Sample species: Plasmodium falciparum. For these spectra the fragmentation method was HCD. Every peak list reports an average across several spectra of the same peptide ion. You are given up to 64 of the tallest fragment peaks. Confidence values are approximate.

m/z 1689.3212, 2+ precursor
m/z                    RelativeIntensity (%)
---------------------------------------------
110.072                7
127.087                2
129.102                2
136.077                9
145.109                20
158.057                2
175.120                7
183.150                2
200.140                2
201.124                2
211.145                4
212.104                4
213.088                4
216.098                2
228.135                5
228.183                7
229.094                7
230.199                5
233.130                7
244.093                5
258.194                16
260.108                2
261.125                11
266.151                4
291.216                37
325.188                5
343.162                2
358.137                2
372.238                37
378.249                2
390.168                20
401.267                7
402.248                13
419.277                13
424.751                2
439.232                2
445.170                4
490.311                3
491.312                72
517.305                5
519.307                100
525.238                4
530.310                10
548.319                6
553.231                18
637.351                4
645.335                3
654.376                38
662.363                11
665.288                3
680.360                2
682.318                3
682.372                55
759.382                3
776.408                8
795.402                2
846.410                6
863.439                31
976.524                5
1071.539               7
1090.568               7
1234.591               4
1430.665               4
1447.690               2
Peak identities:
m/z 519.307: b3
m/z 491.312: a3
m/z 682.372: b4
m/z 654.376: a4
m/z 372.238: b2
m/z 291.216: y1
m/z 863.439: y6
m/z 145.109: whole tag
m/z 390.168: int PYE
m/z 553.231: int YPYE
m/z 258.194: b1
m/z 402.248: y2-NH3
m/z 419.277: y2
m/z 662.363: y4
m/z 261.125: int YP
m/z 530.310: y3-H2O
m/z 136.077: immonium Y
m/z 776.408: y5
m/z 1071.539: b7
m/z 1090.568: y8
m/z 233.130: int YP-CO
m/z 401.267: y2-H2O
m/z 229.094: int NN
m/z 846.410: y6-NH3
m/z 548.319: y3
m/z 325.188: int NPL
m/z 230.199: a1
m/z 228.135: int LN
m/z 976.524: y7
m/z 244.093: int NE
m/z 211.145: int PL
m/z 1234.591: b8
m/z 1430.665: y11-NH3
m/z 212.104: int NP
m/z 445.170: int SNNE
m/z 682.318: int PLNNEN
m/z 759.382: y5-NH3
m/z 645.335: y4-NH3
m/z 260.108: int C[Carbamidomethyl]V
m/z 358.137: int NNE
m/z 201.124: int IS
m/z 200.140: int LN-CO
m/z 1447.690: y11
m/z 183.150: int PL-CO
m/z 216.098: int NE-CO
m/z 439.232: int NPLN
Candidates:
1. [iTRAQ4plex]-LNFYPYEYIC[Carbamidomethyl]VNPLNNENISNNEQK[iTRAQ4plex] - 99%
Modified residues: an iTRAQ 4-plex tag on the N-terminus, carbamidomethylation on C10 and an iTRAQ 4-plex tag on K25 | Monoisotopic mass: 3376.6278 Da